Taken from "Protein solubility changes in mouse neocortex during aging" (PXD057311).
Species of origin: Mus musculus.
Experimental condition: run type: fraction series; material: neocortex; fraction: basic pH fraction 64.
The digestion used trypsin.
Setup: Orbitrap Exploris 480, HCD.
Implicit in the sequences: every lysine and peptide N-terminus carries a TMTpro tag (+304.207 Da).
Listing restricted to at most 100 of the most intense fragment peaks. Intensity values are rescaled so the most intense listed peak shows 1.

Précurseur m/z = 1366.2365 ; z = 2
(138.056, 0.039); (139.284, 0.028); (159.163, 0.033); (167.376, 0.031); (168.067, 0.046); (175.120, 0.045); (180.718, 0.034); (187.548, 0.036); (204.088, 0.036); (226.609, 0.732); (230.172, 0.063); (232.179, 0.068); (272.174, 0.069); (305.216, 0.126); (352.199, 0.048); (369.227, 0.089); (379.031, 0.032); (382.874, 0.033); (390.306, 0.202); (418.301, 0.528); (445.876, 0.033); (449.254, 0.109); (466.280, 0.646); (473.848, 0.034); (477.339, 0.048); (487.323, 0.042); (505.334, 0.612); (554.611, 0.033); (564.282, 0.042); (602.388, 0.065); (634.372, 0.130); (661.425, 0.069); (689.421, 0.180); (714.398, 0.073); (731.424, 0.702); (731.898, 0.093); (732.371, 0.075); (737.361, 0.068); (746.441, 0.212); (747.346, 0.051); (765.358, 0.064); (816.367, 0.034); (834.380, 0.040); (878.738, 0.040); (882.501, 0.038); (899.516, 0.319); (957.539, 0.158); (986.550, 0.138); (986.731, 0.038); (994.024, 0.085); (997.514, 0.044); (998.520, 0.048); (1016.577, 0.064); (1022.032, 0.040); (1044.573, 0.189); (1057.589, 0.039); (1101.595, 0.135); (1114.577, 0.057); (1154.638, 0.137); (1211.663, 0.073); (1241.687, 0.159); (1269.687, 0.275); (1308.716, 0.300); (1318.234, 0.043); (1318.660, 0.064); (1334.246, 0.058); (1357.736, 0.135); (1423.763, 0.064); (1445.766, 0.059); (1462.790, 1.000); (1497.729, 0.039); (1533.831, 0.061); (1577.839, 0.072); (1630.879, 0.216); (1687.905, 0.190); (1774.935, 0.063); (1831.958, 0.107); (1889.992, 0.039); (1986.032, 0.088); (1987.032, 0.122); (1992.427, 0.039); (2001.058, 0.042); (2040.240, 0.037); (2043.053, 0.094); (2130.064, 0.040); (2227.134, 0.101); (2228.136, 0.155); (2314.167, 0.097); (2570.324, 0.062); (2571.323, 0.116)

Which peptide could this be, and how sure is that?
{"ISPSGPGGSGPAPGPGPASPAPPAPPPR": "near certain, 99%"}

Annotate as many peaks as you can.
y16 (1462.790), y7 (731.424), y4 (466.280), b2 (505.334), b1 (418.301), y9 (899.516), y14 (1308.716), b12 (1269.687), y18 (1630.879), b5 (746.441), a1 (390.306), y19 (1687.905), b9 (1044.573), b4 (689.421), a12 (1241.687), b8 (957.539), y26+i (2228.136), y10 (986.550), y12 (1154.638), b10 (1101.595), y6 (634.372), cleaved tag (305.216), y23+i (1987.032), y4-NH3 (449.254), y21 (1831.958), y26 (2227.134), y27 (2314.167), y24 (2043.053), y16²⁺ (731.898), y3 (369.227), y23 (1986.032), y7-NH3 (714.398), y13 (1211.663), b16 (1577.839), a4 (661.425), y2 (272.174), b3 (602.388), a9 (1016.577), b14 (1423.763), y20 (1774.935), y17 (1533.831), y16-NH3 (1445.766), a2 (477.339), y3-NH3 (352.199), y1 (175.120), b2-H2O (487.323), b21 (2001.058), y24²⁺ (1022.032), y11 (1057.589), b7-H2O (882.501)